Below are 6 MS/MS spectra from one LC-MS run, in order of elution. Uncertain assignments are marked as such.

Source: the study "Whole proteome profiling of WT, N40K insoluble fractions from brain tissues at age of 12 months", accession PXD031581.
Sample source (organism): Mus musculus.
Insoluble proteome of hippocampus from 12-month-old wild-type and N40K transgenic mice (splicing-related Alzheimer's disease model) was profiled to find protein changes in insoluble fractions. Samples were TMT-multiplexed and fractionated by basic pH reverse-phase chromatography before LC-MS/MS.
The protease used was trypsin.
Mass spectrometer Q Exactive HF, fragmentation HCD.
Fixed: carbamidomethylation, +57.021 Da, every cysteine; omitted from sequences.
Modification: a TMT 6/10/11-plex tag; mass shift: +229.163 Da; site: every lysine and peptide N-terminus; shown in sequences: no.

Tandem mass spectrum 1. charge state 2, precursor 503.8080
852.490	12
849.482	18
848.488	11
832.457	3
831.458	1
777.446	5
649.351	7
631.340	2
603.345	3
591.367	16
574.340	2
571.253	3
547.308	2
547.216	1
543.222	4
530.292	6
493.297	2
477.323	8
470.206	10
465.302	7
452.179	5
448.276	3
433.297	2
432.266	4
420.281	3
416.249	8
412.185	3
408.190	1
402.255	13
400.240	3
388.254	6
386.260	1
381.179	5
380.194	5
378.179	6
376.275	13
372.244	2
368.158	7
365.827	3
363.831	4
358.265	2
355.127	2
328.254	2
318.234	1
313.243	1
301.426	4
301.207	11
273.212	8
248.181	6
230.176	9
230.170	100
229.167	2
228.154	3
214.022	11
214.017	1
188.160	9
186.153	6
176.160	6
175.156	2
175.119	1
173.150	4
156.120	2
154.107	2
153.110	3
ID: unassigned

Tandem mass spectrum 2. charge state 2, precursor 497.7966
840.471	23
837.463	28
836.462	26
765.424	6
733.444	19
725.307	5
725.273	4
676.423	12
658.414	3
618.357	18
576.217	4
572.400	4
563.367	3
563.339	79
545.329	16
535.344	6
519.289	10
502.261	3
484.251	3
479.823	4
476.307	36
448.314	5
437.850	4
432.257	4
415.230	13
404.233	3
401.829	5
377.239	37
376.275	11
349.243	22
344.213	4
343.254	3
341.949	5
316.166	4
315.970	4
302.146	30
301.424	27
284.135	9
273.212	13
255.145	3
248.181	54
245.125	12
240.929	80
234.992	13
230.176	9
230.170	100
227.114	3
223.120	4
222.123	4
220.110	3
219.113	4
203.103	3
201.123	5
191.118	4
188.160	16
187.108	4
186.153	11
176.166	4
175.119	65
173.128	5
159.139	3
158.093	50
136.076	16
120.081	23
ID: FVSIGSR
Probability correct: 95%
Other contenders: nothing close
Mods: only the fixed ones; Theoretical neutral mass: 993.5810 Da; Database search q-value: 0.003; From protein: Nuclear factor 1 (Nfix, Q5CZY4)
Fragment annotation: imm(F) = 120.081, y1-NH3 = 158.093, internal SI-CO = 173.128, y1 = 175.119, internal VS = 187.108, internal SI = 201.123, whole tag = 230.170, y2-NH3 = 245.125, y3-NH3 = 302.146, a1 = 349.243, b1 = 377.239, y4-NH3 = 415.230, y4 = 432.257, a2 = 448.314, b2 = 476.307, y5-NH3 = 502.261, y5 = 519.289, a3 = 535.344, b3-H2O = 545.329, b3 = 563.339, y6 = 618.357, b4-H2O = 658.414, b4 = 676.423, b5 = 733.444

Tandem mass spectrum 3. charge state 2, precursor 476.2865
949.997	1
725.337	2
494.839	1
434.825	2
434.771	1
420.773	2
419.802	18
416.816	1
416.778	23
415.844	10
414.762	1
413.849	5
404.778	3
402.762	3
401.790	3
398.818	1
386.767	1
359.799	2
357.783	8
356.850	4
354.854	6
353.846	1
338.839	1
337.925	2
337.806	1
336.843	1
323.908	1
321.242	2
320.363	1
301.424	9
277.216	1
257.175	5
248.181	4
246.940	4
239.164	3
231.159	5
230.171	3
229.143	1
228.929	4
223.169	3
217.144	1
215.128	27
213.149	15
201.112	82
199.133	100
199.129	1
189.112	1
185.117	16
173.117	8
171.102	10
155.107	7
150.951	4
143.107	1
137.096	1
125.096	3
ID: no peptide assigned

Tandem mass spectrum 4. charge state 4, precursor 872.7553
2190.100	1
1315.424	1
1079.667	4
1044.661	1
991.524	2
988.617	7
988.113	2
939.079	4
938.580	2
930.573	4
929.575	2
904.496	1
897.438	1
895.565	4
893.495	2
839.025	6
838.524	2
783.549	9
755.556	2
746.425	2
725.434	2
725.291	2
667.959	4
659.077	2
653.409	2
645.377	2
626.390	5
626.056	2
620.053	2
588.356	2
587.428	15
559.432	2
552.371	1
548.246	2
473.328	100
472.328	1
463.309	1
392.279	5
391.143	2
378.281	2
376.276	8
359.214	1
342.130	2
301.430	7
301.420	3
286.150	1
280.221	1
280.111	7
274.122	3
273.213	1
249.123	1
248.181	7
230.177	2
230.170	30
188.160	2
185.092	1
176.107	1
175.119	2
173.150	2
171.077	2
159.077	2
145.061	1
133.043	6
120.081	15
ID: no confident match

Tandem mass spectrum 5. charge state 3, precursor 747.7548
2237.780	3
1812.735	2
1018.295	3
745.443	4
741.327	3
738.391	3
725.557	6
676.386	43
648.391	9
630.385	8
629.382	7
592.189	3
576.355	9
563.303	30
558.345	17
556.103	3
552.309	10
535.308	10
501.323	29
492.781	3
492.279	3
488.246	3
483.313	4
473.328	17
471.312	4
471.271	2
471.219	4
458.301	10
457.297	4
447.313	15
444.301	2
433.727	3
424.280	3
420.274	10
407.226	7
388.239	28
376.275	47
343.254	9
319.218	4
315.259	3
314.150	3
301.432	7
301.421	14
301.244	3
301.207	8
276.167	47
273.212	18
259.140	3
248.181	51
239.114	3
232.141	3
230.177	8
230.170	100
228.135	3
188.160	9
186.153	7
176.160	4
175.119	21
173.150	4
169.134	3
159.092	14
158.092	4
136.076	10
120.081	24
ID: EGFLHLGALGTTTLLPDTR
Probability correct: 90%
Other contenders: nothing close
Mods: only the fixed ones; Theoretical neutral mass: 2240.2368 Da; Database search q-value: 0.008; From protein: Polypeptide N-acetylgalactosaminyltransferase 17 (Galnt17, Q7TT15)
Fragment annotation: imm(F) = 120.081, y1-NH3 = 158.092, y1 = 175.119, whole tag = 230.170, y2-NH3 = 259.140, y2 = 276.167, a2 = 388.239, b5^2 = 407.226, y4-NH3 = 471.219, y4 = 488.246, b7^2 = 492.279, b7^2 iso1 = 492.781, a3 = 535.308, b3 = 563.303, a4 = 648.391, b4 = 676.386

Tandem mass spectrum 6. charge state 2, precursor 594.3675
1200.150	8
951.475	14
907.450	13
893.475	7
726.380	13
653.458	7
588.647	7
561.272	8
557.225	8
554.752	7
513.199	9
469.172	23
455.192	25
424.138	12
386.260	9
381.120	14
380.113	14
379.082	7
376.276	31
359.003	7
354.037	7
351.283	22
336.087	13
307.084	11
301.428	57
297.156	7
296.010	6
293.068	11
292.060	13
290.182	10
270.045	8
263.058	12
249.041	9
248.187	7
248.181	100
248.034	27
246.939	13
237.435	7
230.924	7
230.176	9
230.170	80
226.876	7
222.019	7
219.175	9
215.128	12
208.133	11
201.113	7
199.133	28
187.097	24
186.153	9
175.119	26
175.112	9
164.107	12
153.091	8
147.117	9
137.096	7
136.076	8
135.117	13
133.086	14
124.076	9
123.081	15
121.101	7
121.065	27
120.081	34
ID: no peptide assigned